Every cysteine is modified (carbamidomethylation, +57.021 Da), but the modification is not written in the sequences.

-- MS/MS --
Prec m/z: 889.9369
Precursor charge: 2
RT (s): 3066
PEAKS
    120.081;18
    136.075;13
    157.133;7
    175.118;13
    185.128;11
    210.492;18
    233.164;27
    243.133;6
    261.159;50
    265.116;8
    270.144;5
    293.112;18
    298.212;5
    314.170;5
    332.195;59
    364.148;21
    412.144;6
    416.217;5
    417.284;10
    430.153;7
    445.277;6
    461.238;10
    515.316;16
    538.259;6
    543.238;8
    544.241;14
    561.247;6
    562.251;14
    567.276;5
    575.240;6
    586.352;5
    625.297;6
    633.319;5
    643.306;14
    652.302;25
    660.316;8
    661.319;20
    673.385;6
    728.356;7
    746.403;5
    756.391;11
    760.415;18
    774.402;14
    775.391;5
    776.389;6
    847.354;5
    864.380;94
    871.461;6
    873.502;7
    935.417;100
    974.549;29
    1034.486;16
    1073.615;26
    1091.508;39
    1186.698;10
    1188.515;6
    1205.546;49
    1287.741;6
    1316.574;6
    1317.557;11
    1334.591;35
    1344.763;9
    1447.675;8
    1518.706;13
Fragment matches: 935.417 (y8), 864.380 (y7), 332.195 (b3), 261.159 (b2), 1205.546 (y11), 1091.508 (y10), 1334.591 (y12), 233.164 (a2), 652.302 (y5), 364.148 (AYE internal), 293.112 (YE internal), 120.081 (immonium F), 1034.486 (y9), 1518.706 (y14), 175.118 (y1), 136.075 (immonium Y), 1317.557 (y12-NH3), 185.128 (LA internal), 417.284 (a4), 265.116 (YE-CO internal), 1447.675 (y13), 157.133 (LA-CO internal), 728.356 (b7-NH3), 1188.515 (y11-NH3), 538.259 (y4), 445.277 (b4), 243.133 (LE internal), 1316.574 (y12-H2O), 314.170 (ALE internal), 847.354 (y7-NH3), 298.212 (LAL internal)
Potential peptides: {"FLALENGVAPDNAYER": "99%"}
Theoretical neutral mass: 1777.8635 Da
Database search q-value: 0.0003
From protein: Hematopoietic prostaglandin D synthase-like isoform X1 (LOC116306881, A0A6P8J0A8)
Measured neutral mass: 1777.859 Da
Residues whose order the peaks leave open: F1-L2, P10-D11, A13-E15

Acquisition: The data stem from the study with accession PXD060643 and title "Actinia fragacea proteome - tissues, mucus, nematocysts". Taxon: Actinia fragacea. Digestion protease: trypsin. Measured on Q Exactive HF.